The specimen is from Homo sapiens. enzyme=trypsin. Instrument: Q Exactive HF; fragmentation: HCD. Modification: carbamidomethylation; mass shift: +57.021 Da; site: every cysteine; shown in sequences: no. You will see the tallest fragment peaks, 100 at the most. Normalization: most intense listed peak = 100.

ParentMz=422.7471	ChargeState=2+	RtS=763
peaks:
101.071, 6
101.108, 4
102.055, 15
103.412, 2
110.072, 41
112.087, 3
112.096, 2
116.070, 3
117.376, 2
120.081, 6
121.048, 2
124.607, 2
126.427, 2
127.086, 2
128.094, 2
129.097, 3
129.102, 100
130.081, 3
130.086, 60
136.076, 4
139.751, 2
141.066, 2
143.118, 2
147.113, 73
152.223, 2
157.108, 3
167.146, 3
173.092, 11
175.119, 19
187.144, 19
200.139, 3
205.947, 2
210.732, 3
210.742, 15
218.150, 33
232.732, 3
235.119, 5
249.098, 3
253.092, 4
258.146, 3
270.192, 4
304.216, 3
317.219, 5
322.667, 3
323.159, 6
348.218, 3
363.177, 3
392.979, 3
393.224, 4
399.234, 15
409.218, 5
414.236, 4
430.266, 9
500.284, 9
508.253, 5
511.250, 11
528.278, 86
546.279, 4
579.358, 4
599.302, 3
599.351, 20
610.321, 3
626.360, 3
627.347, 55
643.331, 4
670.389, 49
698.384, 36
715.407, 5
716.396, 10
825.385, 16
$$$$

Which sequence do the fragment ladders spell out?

The uncharged mass of the precursor at m/z 422.7471 (2+) is 843.480 Da.

From a start of water plus a proton (19.018), the y ions read from the C-terminal end:
y1 147.113: +128.095 = K
y2 218.150: +71.037 = A
y3 317.219: +99.069 = V
Taking the last y ion from MH+ leaves 527.27 = an unresolved gap

We read the b series from the N-terminus, starting from a proton (1.007):
b2 270.192: +269.185 = a mass that would fit L/I + R
b3 399.234: +129.042 = E
b4 528.278: +129.044 = E
b5 627.347: +99.069 = V
b6 698.384: +71.037 = A
Spacing between the final b ion and MH+ minus water: 128.09 = K

These singly charged ions give only part of the sequence: (269.185 Da)EEVAK.

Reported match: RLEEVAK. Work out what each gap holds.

Gap 269.185 -> RL (269.185)
Total: 843.481 Da calculated, 843.480 Da from the precursor.

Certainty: near certain, 98%
Fragment assignments:
imm K: 101.108
imm E: 102.055
imm R-NH3: 112.087
y1-H2O: 129.102
y1-NH3: 130.086
y1: 147.113
y2-H2O: 200.139
y2: 218.150
b2: 270.192
y3: 317.219
b3: 399.234
precursor-NH3^2: 414.236
a4: 500.284
b4-NH3: 511.250
b4: 528.278
a5: 599.351
b5-NH3: 610.321
b5: 627.347
a6: 670.389
b6: 698.384